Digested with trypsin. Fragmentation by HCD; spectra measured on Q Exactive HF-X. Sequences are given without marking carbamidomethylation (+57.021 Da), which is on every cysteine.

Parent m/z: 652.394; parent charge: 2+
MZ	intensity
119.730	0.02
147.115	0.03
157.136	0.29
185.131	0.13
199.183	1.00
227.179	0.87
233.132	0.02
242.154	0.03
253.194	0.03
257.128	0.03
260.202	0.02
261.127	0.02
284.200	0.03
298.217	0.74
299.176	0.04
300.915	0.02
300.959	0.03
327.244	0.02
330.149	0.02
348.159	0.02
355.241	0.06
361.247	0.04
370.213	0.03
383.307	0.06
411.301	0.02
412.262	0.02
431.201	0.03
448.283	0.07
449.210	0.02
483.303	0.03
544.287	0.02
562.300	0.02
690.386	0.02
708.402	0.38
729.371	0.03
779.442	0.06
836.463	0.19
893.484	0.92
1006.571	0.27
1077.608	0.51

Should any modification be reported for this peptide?
No, none.

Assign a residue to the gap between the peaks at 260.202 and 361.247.
The step is 101.045; threonine (T) has residue mass 101.048 and matches it.

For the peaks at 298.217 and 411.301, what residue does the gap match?
Peak-to-peak difference 113.084; matches leucine or isoleucine (L/I), residue mass 113.084.

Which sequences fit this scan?
LIAIGGAPYSTLK, very strong

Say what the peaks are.
147.115 y1, 260.202 y2, 361.247 y3, 448.283 y4, 708.402 y6, 779.442 y7, 836.463 y8, 893.484 y9, 1006.571 y10, 1077.608 y11, 227.179 b2, 298.217 b3, 411.301 b4, 690.386 y6-H2O, 199.183 a2, 383.307 a4, 157.136 internal IA-CO, 185.131 internal IA, 233.132 internal PY-CO, 242.154 internal AIG, 261.127 internal PY, 299.176 internal AIGG, 330.149 internal PYS-H2O, 348.159 internal PYS, 355.241 internal IAIG, 449.210 internal PYST